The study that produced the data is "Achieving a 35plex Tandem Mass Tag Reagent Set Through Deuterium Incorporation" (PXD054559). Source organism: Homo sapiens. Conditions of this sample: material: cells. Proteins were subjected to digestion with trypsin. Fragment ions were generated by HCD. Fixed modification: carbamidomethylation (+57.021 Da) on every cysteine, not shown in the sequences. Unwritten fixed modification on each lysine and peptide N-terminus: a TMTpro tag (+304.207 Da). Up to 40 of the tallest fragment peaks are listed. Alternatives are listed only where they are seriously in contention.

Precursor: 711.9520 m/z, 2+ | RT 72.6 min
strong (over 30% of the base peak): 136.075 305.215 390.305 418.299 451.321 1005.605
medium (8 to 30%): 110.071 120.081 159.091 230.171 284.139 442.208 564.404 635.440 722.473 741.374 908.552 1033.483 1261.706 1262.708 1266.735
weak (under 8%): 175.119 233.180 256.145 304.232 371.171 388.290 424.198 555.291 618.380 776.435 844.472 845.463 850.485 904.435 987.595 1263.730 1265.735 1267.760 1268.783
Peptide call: IPWSALK [99%]
Molecular formula: C56[13C]14H113N11[15N]4O15
Calculated mass: 1421.8892 Da
Intensity explained: 68%
From protein: Cytoplasmic dynein 1 heavy chain 1 (DYNC1H1, Q14204)
Organism: Homo sapiens
Stretches of unproven order: none
Matched peaks:
  159.091 immonium W
  256.145 int(PW-CO)
  284.139 int(PW)
  305.215 whole tag
  371.171 int(PWS)
  390.305 a1+
  418.299 b1+
  442.208 int(PWSA)
  451.321 y1+
  555.291 int(PWSAL)
  564.404 y2+
  635.440 y3+
  722.473 y4+
  908.552 y5+
  987.595 y6-H2O+
  1005.605 y6+